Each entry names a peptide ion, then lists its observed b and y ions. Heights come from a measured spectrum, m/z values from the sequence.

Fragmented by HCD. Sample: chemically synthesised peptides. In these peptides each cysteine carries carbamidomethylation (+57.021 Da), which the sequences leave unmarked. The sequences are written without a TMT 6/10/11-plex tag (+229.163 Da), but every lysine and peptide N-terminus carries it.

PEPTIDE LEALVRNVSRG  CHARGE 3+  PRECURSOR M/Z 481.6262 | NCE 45
232.140 | 5% <y2>; 319.172 | 17% <y3>; 343.254 | 32% <b1>;
344.696 | 4% <y6++>; 418.241 | 15% <y4>; 450.772 | 2% <y8++>;
456.297 | 18% <b6++>; 486.291 | 16% <y9++>; 513.319 | 17% <b7++>;
532.284 | 35% <y5>; 543.334 | 100% <b3>; 550.812 | 10% <y10++>;
562.853 | 3% <b8++>; 606.369 | 5% <b9++>; 656.418 | 45% <b4>;
755.486 | 6% <b5>

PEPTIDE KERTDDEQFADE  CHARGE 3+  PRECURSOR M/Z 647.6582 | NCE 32
148.060 | 24% <y1>; 263.087 | 36% <y2>; 358.739 | 2% <b2++>;
481.193 | 2% <y4>; 544.827 | 13% <b5++>; 602.340 | 33% <b6++>;
666.862 | 25% <b7++>; 730.891 | 100% <b8++>; 804.425 | 53% <b9++>;
839.944 | 32% <b10++>; 897.457 | 28% <b11++>

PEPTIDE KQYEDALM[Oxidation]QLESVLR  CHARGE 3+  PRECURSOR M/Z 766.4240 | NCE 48
175.119 | 41% <y1>; 288.203 | 6% <y2>; 294.218 | 8% <b1++>;
358.247 | 14% <b2++>; 387.271 | 5% <y3>; 439.779 | 7% <b3++>;
474.303 | 19% <y4>; 504.300 | 12% <b4++>; 552.808 | 2% <y9++>;
561.813 | 100% <b5++>; 587.428 | 7% <b1>; 588.326 | 1% <y10++>;
597.332 | 30% <b6++>; 603.346 | 7% <y5>; 653.874 | 13% <b7++>;
715.487 | 3% <b2>; 716.430 | 5% <y6>; 727.392 | 1% <b8++>;
844.489 | 5% <y7>; 878.550 | 1% <b3>; 1007.593 | 2% <b4>;
1122.620 | 7% <b5>; 1193.657 | 2% <b6>

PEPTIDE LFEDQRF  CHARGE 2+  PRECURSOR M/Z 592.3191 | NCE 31
166.086 | 5% <y1>; 322.187 | 2% <y2>; 343.254 | 8% <b1>;
450.246 | 77% <y3>; 490.323 | 6% <b2>; 509.780 | 8% <b6++>;
565.273 | 3% <y4>; 619.365 | 11% <b3>; 694.315 | 3% <y5>;
734.392 | 100% <b4>; 841.384 | 8% <y6>; 862.451 | 4% <b5>

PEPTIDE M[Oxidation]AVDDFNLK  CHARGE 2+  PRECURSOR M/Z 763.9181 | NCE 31
376.276 | 74% <y1>; 377.206 | 28% <b1>; 448.243 | 15% <b2>;
489.360 | 31% <y2>; 547.311 | 15% <b3>; 603.403 | 26% <y3>;
662.338 | 18% <b4>; 750.471 | 100% <y4>; 777.365 | 26% <b5>;
865.498 | 74% <y5>; 924.433 | 5% <b6>; 980.525 | 46% <y6>;
1038.476 | 13% <b7>; 1079.593 | 31% <y7>; 1150.631 | 54% <y8>

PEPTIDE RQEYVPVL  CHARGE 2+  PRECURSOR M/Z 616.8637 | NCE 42
132.102 | 14% <y1>; 231.170 | 24% <y2>; 328.223 | 22% <y3>;
386.271 | 18% <b1>; 403.722 | 100% <b4++>; 453.256 | 57% <b5++>;
501.782 | 53% <b6++>; 514.330 | 8% <b2>; 551.316 | 10% <b7++>;
643.372 | 47% <b3>; 806.436 | 55% <b4>; 905.504 | 27% <b5>